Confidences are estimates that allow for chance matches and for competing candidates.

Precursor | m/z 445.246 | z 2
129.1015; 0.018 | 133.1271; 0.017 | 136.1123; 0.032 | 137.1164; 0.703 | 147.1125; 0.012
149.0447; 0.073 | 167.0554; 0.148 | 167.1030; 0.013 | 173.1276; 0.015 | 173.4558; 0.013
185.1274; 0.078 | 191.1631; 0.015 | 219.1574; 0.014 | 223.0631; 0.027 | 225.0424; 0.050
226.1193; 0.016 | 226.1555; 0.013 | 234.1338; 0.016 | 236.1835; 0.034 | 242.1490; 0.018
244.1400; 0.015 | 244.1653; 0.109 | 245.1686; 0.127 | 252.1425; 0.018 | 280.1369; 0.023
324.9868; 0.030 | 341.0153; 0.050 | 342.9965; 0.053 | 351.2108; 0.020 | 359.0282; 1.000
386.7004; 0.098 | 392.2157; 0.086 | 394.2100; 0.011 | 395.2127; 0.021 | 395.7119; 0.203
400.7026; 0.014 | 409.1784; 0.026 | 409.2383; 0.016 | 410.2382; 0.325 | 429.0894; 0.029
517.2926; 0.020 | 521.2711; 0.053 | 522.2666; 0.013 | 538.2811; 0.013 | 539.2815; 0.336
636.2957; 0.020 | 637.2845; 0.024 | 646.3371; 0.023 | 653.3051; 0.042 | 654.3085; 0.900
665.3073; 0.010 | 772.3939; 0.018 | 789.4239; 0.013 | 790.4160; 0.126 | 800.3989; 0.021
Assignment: VK[+8.0142]DEPQR[+10.0083]
Estimated confidence: very strong
Formula: C24[13C]12H62N6[15N]6O13 | Calculated mass: 888.4784 Da | Intensity explained: 41% | Bonds covered: 5 of 6 | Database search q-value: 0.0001 | Measured neutral mass: 888.477 Da | Residues the ladder does not order: P5-Q6
Fragment matches:
129.1015; 0.018 (unassigned) | 133.1271; 0.017 (unassigned) | 136.1123; 0.032 (unassigned) | 137.1164; 0.703 (unassigned) | 147.1125; 0.012 (unassigned)
149.0447; 0.073 (unassigned) | 167.0554; 0.148 (unassigned) | 167.1030; 0.013 (unassigned) | 173.1276; 0.015 (unassigned) | 173.4558; 0.013 (unassigned)
185.1274; 0.078 (y1) | 191.1631; 0.015 (unassigned) | 219.1574; 0.014 (b2-17) | 223.0631; 0.027 (unassigned) | 225.0424; 0.050 (unassigned)
226.1193; 0.016 (internal-PQ) | 226.1555; 0.013 (unassigned) | 234.1338; 0.016 (unassigned) | 236.1835; 0.034 (b2) | 242.1490; 0.018 (unassigned)
244.1400; 0.015 (unassigned) | 244.1653; 0.109 (unassigned) | 245.1686; 0.127 (unassigned) | 252.1425; 0.018 (internal-K[+8.0142]D) | 280.1369; 0.023 (unassigned)
324.9868; 0.030 (unassigned) | 341.0153; 0.050 (unassigned) | 342.9965; 0.053 (unassigned) | 351.2108; 0.020 (b3) | 359.0282; 1.000 (unassigned)
386.7004; 0.098 (unassigned) | 392.2157; 0.086 (unassigned) | 394.2100; 0.011 (unassigned) | 395.2127; 0.021 (unassigned) | 395.7119; 0.203 (y6(2+))
400.7026; 0.014 (unassigned) | 409.1784; 0.026 (unassigned) | 409.2383; 0.016 (unassigned) | 410.2382; 0.325 (y3) | 429.0894; 0.029 (unassigned)
517.2926; 0.020 (unassigned) | 521.2711; 0.053 (y4-18) | 522.2666; 0.013 (unassigned) | 538.2811; 0.013 (unassigned) | 539.2815; 0.336 (y4)
636.2957; 0.020 (y5-18) | 637.2845; 0.024 (y5-17) | 646.3371; 0.023 (unassigned) | 653.3051; 0.042 (unassigned) | 654.3085; 0.900 (y5)
665.3073; 0.010 (unassigned) | 772.3939; 0.018 (unassigned) | 789.4239; 0.013 (unassigned) | 790.4160; 0.126 (y6) | 800.3989; 0.021 (unassigned)

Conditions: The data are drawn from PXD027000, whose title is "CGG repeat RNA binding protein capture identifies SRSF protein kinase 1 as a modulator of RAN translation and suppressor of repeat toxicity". Species: Homo sapiens. Protein digestion was performed with trypsin. Setup: Orbitrap Fusion, HCD.